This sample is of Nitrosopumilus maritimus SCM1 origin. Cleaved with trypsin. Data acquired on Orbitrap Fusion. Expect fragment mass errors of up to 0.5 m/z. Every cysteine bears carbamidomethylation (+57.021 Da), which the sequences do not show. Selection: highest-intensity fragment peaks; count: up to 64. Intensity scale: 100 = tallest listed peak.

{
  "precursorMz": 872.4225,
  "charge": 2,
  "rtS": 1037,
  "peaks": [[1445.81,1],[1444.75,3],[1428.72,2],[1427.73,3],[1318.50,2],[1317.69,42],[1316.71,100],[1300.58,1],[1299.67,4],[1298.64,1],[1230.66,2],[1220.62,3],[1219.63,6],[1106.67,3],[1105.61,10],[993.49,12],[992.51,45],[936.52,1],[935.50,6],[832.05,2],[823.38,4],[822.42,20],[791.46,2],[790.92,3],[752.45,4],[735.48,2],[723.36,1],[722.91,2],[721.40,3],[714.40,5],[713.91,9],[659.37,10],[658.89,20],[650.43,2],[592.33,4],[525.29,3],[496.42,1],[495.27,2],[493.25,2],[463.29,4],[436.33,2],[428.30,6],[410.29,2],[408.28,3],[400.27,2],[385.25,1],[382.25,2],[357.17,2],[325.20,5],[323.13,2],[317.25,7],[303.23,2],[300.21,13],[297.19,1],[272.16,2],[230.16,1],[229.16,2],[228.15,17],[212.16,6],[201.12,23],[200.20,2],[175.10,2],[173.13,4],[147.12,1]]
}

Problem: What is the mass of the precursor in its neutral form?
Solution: Applying (m/z − 1.00728) × 2 yields 1742.830 Da.

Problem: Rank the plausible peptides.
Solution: AEVQPNIGITEECQR
Chance of being right: 99%

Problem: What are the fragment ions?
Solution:
ion	m/z
y(2)	303.23
y(3)	463.29
y(4)	592.33
y(5)	721.40
y(6)	822.42
y(7)	935.50
y(8)	992.51
y(9)	1105.61
y(10)	1219.63
y(11)	1316.71
y(11)++	658.89
y(12)	1444.75
b(2)	201.12
b(3)	300.21
b(4)	428.30
b(5)	525.29
b(7)	752.45
y(11)-NH3	1299.67
y(12)-NH3	1427.73
y(12)-H2O++	713.91
b(4)-H2O	410.29
b(8)-H2O	791.46
a(2)	173.13
y(6) isotope	823.38
y(7) isotope	936.52
y(8) isotope	993.49
y(9) isotope	1106.67
y(10) isotope	1220.62
y(11)-NH3 isotope	1300.58
y(11) isotope	1317.69
y(12)-NH3 isotope	1428.72
y(12) isotope	1445.81

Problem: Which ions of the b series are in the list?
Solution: b2, b3, b4, b5 and b7.

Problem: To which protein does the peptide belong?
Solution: Uncharacterized protein (Nmar_1505, A9A4U7), residues 72 to 86.

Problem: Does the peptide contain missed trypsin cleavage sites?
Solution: Missed sites: 0.

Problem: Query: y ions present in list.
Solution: y2, y3, y4, y5, y6, y7, y8, y9, y10, y11 and y12.